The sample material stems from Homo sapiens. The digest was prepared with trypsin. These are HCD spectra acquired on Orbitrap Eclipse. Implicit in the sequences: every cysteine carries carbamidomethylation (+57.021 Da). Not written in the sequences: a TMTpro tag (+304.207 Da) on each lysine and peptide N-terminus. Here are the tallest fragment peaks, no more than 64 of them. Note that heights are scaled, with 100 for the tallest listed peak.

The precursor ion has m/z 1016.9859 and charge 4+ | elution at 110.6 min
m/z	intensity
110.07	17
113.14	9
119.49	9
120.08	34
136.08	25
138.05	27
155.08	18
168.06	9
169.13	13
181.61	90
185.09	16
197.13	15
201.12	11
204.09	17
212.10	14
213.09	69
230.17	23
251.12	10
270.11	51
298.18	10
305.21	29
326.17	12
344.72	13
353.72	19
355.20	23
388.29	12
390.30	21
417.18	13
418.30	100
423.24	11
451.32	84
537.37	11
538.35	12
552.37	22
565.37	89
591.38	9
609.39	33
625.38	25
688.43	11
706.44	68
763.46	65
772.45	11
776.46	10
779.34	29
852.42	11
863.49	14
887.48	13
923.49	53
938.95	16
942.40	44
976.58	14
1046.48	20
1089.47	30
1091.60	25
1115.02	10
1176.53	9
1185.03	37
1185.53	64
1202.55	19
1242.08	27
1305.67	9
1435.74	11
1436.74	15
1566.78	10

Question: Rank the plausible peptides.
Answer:
1. LFPNSLDQTDMHGDSEYNIMFGPDICGPGTK (prob. 99%)

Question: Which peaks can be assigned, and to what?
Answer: imm(H) = 110.07, imm(F) = 120.08, imm(Y) = 136.08, internal GP = 155.08, internal PD-28 = 185.09, internal SL = 201.12, internal PN = 212.10, internal PD = 213.09, internal GPD = 270.11, whole tag = 305.21, internal PDI = 326.17, y4-18^2 = 344.72, y4^2 = 353.72, a1 = 390.30, internal FGPD = 417.18, b1 = 418.30, y1 = 451.32, a2 = 537.37, y2 = 552.37, b2 = 565.37, y3-18 = 591.38, y3 = 609.39, y4-18 = 688.43, y4 = 706.44, y5 = 763.46, b4 = 776.46, b12^2 = 852.42, b5 = 863.49, y6 = 923.49, b6 = 976.58, b16^2 = 1046.48, b7 = 1091.60, b18-17^2 = 1176.53, b18^2 = 1185.03, b18^2 isotope = 1185.53, y10 = 1305.67, b10 = 1435.74, b10 isotope = 1436.74, b11 = 1566.78

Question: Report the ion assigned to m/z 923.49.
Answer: mz=923.49; ion=y6; description=the last 6 residues (CGPGTK), charge 1+

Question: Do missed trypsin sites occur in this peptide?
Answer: No, none.